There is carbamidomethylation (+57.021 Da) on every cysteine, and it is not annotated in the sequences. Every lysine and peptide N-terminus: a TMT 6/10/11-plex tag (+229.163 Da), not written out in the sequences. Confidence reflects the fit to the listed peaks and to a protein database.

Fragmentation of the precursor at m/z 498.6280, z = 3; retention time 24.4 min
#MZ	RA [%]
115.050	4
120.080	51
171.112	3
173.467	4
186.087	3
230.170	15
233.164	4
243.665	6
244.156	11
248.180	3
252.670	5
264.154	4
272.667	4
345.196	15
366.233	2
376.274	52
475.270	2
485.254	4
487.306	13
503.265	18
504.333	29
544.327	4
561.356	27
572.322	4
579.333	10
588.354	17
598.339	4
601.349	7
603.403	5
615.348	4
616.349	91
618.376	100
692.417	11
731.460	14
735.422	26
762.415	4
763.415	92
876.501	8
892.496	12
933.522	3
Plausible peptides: {"N(deam)GTLFLGGQK": "confident, 99%"}
Modified residues: deamidation on N1; Chemical formula: C62[13C]8H114N14[15N]2O19; Theoretical neutral mass: 1492.8655 Da; Precursor error: -2.2 ppm; Matched intensity: 90%; Bond coverage: 8 of 9; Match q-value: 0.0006; Organism: Chaetomium thermophilum; Order taken from the database: G2-T3
Assigned peaks:
- internal GG, 115.050
- imm(F), 120.080
- internal LG, 171.112
- internal GQ, 186.087
- cleaved tag, 230.170
- y2-NH3++, 244.156
- y2++, 252.670
- y3-NH3++, 272.667
- b1, 345.196
- y5++, 366.233
- y1, 376.274
- a3, 475.270
- b3-H2O, 485.254
- y2-NH3, 487.306
- b3, 503.265
- y2, 504.333
- y3-NH3, 544.327
- y3, 561.356
- a4, 588.354
- b4-H2O, 598.339
- y4-NH3, 601.349
- b4, 616.349
- y4, 618.376
- y5, 731.460
- a5, 735.422
- b5, 763.415
- b6, 876.501
- b7, 933.522

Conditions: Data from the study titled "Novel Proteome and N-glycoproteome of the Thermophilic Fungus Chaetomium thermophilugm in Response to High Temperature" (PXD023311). organism=Thermochaetoides thermophila. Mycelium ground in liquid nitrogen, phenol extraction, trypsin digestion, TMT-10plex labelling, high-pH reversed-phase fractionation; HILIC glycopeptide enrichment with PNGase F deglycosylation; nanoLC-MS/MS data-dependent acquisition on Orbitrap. Recorded for this sample: strain: CGMCC 3.17990; material: mycelium; medium: CCM medium; time: 3 days growth; temperature: 30, 50 and 55 °C mixed in one TMT set; fraction: 12. The peptides come from proteins digested with trypsin. These are HCD spectra acquired on Q Exactive Plus.